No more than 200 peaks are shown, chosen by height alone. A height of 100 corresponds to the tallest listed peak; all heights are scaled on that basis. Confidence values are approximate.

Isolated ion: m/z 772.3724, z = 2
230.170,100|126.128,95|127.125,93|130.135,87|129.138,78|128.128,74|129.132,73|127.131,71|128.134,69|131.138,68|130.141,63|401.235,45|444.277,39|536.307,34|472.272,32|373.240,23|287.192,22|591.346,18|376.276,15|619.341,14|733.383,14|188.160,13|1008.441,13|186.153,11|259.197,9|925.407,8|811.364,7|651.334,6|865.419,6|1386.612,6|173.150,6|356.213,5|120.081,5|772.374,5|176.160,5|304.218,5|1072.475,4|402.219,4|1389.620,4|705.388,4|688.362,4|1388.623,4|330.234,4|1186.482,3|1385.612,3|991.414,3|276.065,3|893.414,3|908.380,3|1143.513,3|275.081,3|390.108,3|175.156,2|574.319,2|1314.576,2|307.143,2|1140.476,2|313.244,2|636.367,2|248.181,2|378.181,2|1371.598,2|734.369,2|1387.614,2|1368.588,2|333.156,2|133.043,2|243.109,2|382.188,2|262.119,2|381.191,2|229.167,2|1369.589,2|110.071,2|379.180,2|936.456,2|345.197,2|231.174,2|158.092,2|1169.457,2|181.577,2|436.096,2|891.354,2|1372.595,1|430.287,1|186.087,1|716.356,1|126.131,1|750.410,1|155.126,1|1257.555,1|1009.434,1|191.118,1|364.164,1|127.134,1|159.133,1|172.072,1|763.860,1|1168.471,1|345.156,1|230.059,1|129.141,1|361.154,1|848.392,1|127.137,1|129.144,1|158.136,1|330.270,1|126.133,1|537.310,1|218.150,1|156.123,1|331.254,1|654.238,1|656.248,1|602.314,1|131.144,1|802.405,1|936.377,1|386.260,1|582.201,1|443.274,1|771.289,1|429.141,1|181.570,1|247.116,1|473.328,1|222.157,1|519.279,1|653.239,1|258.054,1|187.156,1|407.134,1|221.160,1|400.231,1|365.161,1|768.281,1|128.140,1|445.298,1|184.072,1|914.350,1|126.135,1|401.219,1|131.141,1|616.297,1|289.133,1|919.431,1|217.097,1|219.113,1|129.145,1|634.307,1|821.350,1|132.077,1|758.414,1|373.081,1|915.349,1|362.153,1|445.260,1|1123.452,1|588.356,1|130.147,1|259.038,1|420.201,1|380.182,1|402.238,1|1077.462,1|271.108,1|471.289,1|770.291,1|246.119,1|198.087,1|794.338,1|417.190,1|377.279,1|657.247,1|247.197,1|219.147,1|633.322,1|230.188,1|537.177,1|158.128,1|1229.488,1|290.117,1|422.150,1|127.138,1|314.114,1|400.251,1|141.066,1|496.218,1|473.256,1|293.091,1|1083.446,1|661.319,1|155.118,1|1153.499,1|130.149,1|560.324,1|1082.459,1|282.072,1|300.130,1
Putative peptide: [TMT6plex]-GNAFNC[Carbamidomethyl]DC[Carbamidomethyl]K[TMT6plex], probability 99%
Molecular formula: C58[13C]8H104N16[15N]2O20S2 | Calculated monoisotopic mass: 1542.7325 Da | Intensity explained: 87% | Bond coverage: 8 of 8 | From protein: Leucine-rich glioma-inactivated protein 1 (Lgi1, Q9JIA1) | Protein positions: 172-180 | Taxon: Mus musculus
Annotated peaks:
120.081: Imm-F
126.128: tag reporter
126.131: tag reporter
126.133: tag reporter
126.135: tag reporter
127.125: tag reporter
127.131: tag reporter
127.134: tag reporter
127.137: tag reporter
127.138: tag reporter
128.128: tag reporter
128.134: tag reporter
128.140: tag reporter
129.132: tag reporter
129.138: tag reporter
129.141: tag reporter
129.144: tag reporter
129.145: tag reporter
130.135: tag reporter
130.141: tag reporter
130.147: tag reporter
130.149: tag reporter
131.138: tag reporter
131.141: tag reporter
131.144: tag reporter
133.043: Imm-C(cam)
158.092: int NA-CO
186.087: int NA
191.118: int AF-CO
219.113: int AF
230.170: tag ion
231.174: tag ion isotope
259.197: a1+
262.119: int FN
275.081: int NC[Carbamidomethyl]
276.065: int C[Carbamidomethyl]D
287.192: b1+
333.156: int NAF
373.240: a2+
376.276: y1+
377.279: y1+ isotope
390.108: int NC[Carbamidomethyl]D
401.235: b2+
402.238: b2+ isotope
422.150: int FNC[Carbamidomethyl]
436.096: int C[Carbamidomethyl]DC[Carbamidomethyl]
444.277: a3+
472.272: b3+
519.279: y2-NH3+
536.307: y2+
537.177: int FNC[Carbamidomethyl]D
537.310: y2+ isotope
591.346: a4+
602.314: b4-NH3+
619.341: b4+
633.322: y3-H2O+
634.307: y3-NH3+
651.334: y3+
705.388: a5+
716.356: b5-NH3+
733.383: b5+
763.860: parent-NH3++
772.374: parent++
794.338: y4-NH3+
811.364: y4+
865.419: a6+
893.414: b6+
908.380: y5-NH3+
925.407: y5+
991.414: b7-NH3+
1008.441: b7+
1072.475: y6+
1140.476: a8+
1143.513: y7+
1168.471: b8+
1257.555: y8+

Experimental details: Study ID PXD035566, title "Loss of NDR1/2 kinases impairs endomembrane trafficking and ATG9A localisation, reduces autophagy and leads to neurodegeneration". Species of origin: Mus musculus. The sample: strain: C57BL/6J background; material: hippocampus; time: postnatal day 20; extract: total proteome (phospho-enrichment flow-through), high-pH reversed-phase fraction; tmt mix: 5 control and 5 Ndr1/2 double knockout hippocampi; fraction: high-pH fraction 4. The digest was prepared with trypsin. MS/MS on Orbitrap Eclipse, fragmentation by HCD.